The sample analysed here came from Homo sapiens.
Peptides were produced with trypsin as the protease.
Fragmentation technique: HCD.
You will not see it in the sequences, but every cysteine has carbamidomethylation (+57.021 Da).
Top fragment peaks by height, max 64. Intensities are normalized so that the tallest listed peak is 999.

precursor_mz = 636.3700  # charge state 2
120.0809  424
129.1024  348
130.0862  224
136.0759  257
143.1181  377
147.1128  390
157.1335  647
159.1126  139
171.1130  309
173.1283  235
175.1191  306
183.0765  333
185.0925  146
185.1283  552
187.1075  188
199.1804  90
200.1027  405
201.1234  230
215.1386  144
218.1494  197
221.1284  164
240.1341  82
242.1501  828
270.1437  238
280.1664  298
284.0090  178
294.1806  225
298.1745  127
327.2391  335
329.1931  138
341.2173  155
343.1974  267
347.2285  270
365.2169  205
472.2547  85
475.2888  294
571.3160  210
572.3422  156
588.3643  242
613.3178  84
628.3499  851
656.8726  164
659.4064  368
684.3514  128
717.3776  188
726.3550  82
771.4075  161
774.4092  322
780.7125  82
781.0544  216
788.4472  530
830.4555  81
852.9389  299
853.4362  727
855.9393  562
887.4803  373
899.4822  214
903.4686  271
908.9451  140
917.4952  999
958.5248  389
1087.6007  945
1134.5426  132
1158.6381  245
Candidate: LAGLEEALQ(deam)KAK
Probability correct: 90%
Alternative assignments: none close
Modified residues: deamidation on Q9
Calculated mass: 1270.7133 Da
Share of listed intensity explained: 40%
Bond coverage: 10 of 11
Taxon: Homo sapiens
Neutral mass: 1270.725 Da
Order not shown by the fragments: Q9-K10
Ions assigned: 129.1024 is y1-H2O | 130.0862 is y1-NH3 | 147.1128 is y1 | 157.1335 is a2 | 185.1283 is b2 | 201.1234 is y2-NH3 | 218.1494 is y2 | 242.1501 is b3 | 475.2888 is y4 | 571.3160 is y11-NH3++ | 588.3643 is y5 | 613.3178 is b6 | 659.4064 is y6 | 684.3514 is b7 | 788.4472 is y7 | 899.4822 is y8-H2O | 917.4952 is y8 | 1087.6007 is y10 | 1158.6381 is y11